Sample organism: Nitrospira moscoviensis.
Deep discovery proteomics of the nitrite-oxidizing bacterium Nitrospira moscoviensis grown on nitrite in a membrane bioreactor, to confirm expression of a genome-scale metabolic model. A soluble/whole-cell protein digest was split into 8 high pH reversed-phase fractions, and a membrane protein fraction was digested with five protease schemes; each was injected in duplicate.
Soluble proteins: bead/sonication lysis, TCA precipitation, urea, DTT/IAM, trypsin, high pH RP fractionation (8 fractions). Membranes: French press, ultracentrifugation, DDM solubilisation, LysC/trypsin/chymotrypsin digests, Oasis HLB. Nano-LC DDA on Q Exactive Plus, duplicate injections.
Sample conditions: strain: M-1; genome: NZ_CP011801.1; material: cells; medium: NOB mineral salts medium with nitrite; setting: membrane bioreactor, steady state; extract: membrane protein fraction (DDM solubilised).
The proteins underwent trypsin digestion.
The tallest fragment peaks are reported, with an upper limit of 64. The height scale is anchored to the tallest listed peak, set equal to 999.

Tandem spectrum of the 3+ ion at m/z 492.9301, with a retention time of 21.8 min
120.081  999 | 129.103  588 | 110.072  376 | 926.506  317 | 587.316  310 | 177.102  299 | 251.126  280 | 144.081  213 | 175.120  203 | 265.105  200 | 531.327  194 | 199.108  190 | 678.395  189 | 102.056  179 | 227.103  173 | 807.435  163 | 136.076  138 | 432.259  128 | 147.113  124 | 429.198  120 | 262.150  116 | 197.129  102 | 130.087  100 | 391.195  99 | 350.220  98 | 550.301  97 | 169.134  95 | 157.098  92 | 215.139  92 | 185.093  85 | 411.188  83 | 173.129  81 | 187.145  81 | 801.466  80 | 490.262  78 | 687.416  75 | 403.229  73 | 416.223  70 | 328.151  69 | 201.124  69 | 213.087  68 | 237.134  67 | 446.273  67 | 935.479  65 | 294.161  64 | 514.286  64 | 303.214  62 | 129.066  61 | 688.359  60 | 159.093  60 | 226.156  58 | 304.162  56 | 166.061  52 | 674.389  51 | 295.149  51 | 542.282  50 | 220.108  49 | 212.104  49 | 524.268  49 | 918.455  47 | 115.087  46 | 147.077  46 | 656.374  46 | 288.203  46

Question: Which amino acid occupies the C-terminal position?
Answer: Lysine [K].

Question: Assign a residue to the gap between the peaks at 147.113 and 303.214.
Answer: Observed 156.101, residue mass 156.101, matched to arginine (R).

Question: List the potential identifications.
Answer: PETTLQEFVERK - near certain, 99%

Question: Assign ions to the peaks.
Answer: y1 at 147.11 | y2 at 303.21 | y3 at 432.26 | y4 at 531.33 | y5 at 678.40 | y6 at 807.44 | b2 at 227.10 | b3 at 328.15 | b4 at 429.20 | b5 at 542.28 | y1-H2O at 129.10 | y1-NH3 at 130.09 | b4-H2O at 411.19 | b5-H2O at 524.27 | a2 at 199.11 | a5 at 514.29 | imm(E) at 102.06 | imm(F) at 120.08